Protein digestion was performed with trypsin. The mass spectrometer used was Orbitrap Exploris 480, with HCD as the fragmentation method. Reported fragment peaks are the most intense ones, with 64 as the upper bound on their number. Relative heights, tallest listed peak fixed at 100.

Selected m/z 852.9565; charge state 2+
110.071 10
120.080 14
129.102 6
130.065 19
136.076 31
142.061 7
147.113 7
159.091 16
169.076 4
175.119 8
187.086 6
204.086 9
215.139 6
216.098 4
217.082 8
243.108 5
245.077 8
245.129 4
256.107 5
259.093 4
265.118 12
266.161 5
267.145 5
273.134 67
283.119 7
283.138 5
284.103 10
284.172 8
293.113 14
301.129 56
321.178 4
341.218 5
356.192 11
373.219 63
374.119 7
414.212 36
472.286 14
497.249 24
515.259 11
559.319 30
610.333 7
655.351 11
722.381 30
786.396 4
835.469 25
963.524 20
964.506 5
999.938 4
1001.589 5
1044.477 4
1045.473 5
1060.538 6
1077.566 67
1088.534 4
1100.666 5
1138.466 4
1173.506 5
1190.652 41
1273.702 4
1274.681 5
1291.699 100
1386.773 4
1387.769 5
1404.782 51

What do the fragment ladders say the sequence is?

Precursor m/z = 852.9565, charge = 2+, neutral mass = 1703.898 Da.

y ladder, read from the C-terminal end, beginning with water plus a proton (19.018):
y1 175.119: +156.101 = R
y3 373.219: +198.100 = a gap (could be P + T, in either order)
y4 472.286: +99.067 = V
y5 559.319: +87.033 = S
y6 722.381: +163.062 = Y
y7 835.469: +113.088 = L/I
y8 963.524: +128.055 = Q
y9 1077.566: +114.042 = N
y10 1190.652: +113.086 = L/I
y11 1291.699: +101.047 = T
y12 1404.782: +113.083 = L/I
From the last y ion up to MH+: 300.12 = a gap (could be H + Y, or N + W, in either order)

Stepping through the b ions from the N-terminus, beginning from a proton (1.007):
b2 301.129: +300.122 = a gap (could be H + Y, or N + W, in either order)
b3 414.212: +113.083 = L/I
b4 515.259: +101.047 = T

Result: {300.122}LTLNQLYSV{198.100}R, incomplete where a mass is shown. Any L could be I.

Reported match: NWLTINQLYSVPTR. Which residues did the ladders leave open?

NW accounts for the 300.122 gap (calc. 300.122).
PT accounts for the 198.100 gap (calc. 198.100).
Its calculated mass is 1703.900 Da, and the precursor gives 1703.898.

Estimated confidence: 0.99
Peak assignments:
175.119	y1
373.219	y3
472.286	y4
559.319	y5
722.381	y6
835.469	y7
963.524	y8
1077.566	y9
1190.652	y10
1291.699	y11
1404.782	y12
301.129	b2
414.212	b3
515.259	b4
356.192	y3-NH3
1060.538	y9-NH3
1274.681	y11-NH3
1386.773	y12-H2O
283.119	b2-H2O
284.103	b2-NH3
497.249	b4-H2O
610.333	b5-H2O
273.134	a2
215.139	internal-LT
243.108	internal-NQ
136.076	imm. Y
159.091	imm. W
1387.769	y12-H2O iso1